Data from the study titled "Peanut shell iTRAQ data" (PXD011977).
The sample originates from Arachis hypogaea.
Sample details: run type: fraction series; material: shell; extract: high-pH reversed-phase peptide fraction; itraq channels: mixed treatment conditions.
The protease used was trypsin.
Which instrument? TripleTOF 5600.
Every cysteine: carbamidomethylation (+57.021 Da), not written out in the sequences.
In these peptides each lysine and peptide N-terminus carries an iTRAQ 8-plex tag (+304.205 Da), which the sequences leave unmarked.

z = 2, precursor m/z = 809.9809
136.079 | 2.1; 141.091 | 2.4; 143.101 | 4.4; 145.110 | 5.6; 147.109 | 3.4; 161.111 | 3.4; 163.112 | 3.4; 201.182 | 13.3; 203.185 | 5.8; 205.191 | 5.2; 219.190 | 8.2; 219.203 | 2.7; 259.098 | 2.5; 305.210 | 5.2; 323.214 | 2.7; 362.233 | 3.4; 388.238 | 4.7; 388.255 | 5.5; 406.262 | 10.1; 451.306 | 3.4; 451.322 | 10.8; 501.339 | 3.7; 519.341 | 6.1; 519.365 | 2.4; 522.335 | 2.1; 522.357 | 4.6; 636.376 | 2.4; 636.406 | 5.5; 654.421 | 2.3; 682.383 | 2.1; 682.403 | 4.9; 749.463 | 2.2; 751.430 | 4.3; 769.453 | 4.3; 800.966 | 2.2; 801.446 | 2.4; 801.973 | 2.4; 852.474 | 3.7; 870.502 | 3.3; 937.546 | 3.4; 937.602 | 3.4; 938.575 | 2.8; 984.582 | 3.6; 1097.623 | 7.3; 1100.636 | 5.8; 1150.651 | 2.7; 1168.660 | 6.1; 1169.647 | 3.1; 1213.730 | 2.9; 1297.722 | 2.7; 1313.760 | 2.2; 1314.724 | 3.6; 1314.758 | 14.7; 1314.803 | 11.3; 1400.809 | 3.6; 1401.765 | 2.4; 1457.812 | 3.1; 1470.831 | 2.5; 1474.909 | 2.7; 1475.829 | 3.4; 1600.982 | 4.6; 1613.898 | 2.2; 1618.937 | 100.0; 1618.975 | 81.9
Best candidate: TLYSTLNAK (prob. 0.99)
Precursor error: -4.9 ppm
Marked peaks: Y immonium (136.079), b1 (406.262), y1 (451.322), b2-H2O (501.339), b2 (519.341), y2 (522.357), y3 (636.406), a3 (654.421), b3 (682.403), b4-H2O (751.430), b4 (769.453), parent-H2O++ (800.966), b5-H2O (852.474), b5 (870.502), y6 (937.546), b7 (1097.623), y7 (1100.636), b8-H2O (1150.651), b8 (1168.660), y8 (1213.730), parent (1618.975)